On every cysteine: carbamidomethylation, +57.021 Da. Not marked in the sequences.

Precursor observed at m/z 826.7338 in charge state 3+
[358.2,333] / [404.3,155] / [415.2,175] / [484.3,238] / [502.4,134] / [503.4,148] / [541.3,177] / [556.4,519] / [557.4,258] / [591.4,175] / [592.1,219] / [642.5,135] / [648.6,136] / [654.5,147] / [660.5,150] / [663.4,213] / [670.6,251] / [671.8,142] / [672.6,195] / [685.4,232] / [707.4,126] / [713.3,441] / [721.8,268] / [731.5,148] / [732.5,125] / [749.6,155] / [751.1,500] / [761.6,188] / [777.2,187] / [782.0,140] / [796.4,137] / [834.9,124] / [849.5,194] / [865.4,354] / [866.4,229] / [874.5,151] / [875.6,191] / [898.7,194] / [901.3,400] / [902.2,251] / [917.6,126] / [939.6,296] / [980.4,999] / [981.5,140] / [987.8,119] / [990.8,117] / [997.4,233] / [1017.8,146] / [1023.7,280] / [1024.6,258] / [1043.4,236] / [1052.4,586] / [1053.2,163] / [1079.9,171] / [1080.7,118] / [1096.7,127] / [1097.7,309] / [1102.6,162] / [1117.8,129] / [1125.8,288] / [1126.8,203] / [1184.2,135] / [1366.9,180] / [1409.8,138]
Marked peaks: y7 = 849.5, y10^2 +PVH = 592.1, y14^2 = 865.4, y15^2 +A = 901.3, y17^2 +GT = 980.4, y18^2 +S = 1023.7, y19^2 +G = 1052.4, y20^2 +F = 1125.8, y20^3 = 751.1, b3-H2O = 358.2, b4-H2O = 415.2
Plausible peptides: {"EVFGSGTACQVCPVHQILYQGK": "90%"}
PTMs: only the fixed ones | Formula: C108H168N30O33S2 | Precursor mass error: -1.4 ppm | Explained intensity: 30% | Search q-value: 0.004 | Residues the ladder does not order: E1-V2, G6-T7, C9-C12, P13-H15, Q16-K22

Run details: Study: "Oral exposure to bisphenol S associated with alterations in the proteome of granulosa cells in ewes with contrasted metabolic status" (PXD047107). organism=Ovis aries. The study examines how chronic oral bisphenol S exposure (0 or 50 µg/kg/day) affects the granulosa cell proteome of ewes on restricted or well-fed diets, in a 2x2 design with 4 pooled biological replicates per group. The digesting enzyme was trypsin. Spectra were acquired on LTQ Orbitrap Velos. MS2 resolution: low (0.5 m/z tolerance).